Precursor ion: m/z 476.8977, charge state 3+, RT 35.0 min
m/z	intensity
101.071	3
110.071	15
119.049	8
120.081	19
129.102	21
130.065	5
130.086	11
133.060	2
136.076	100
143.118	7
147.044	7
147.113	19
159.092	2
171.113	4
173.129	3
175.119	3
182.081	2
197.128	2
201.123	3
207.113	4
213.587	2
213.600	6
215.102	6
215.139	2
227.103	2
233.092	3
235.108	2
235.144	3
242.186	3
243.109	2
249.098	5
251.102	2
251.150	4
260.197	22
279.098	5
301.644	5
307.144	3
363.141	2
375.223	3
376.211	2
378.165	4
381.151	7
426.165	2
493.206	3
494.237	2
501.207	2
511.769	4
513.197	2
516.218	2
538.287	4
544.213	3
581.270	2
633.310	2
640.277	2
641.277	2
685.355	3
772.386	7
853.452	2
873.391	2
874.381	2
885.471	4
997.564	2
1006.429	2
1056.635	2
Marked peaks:
imm(Q)	101.071
imm(H)	110.071
imm(F)	120.081
y1-18	129.102
y1-17	130.086
imm(Y)	136.076
y1	147.113
int LS-28	173.129
int LS	201.123
int SF-28	207.113
int SF	235.108
y2-18	242.186
a2	251.102
int HL	251.150
y2	260.197
b2	279.098
y3	375.223
int DQH	381.151
int FYD	426.165
int DQHL	494.237
y8^2	511.769
int SFYD	513.197
a4	516.218
y4	538.287
b4	544.213
y10^2	633.310
b5-17	640.277
y5	685.355
y6	772.386
b7-18	873.391
y7	885.471
Possible identities:
1. YDQHLSFYDLK (99%)
Theoretical neutral mass: 1427.6721 Da
Intensity explained: 72%
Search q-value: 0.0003

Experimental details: Proteins were subjected to digestion with trypsin. Tandem mass spectra were obtained on Q Exactive HF-X by means of HCD fragmentation.